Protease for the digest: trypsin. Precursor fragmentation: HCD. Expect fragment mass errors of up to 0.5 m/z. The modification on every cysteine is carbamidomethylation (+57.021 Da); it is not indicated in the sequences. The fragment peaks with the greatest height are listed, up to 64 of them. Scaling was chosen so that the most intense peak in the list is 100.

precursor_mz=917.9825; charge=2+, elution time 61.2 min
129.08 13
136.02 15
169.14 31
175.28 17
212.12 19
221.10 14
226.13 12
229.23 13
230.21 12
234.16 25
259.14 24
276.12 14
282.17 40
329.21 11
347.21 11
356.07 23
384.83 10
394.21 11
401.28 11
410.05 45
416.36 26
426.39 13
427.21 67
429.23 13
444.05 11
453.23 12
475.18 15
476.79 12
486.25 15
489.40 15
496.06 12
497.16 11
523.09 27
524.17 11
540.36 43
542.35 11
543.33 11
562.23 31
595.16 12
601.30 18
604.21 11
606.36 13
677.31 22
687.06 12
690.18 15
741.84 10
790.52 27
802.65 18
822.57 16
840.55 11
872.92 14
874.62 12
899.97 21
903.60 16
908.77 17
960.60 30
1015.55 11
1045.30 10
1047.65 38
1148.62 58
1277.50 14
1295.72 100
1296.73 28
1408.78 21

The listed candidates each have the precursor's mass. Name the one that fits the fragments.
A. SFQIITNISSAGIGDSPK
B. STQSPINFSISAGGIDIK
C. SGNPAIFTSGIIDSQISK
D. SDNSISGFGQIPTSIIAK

Best fit: C

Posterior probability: 99%
Marked peaks: y2 at 234.16, y3 at 347.21, y4 at 475.18, y5 at 562.23, y6 at 677.31, y7 at 790.52, y8 at 903.60, y9 at 960.60, y10 at 1047.65, y11 at 1148.62, y12 at 1295.72, y13 at 1408.78, y17²⁺ at 874.62, b3 at 259.14, b4 at 356.07, b5 at 427.21, b6 at 540.36, y1-H2O at 129.08, y3-H2O at 329.21, y12 iso1 at 1296.73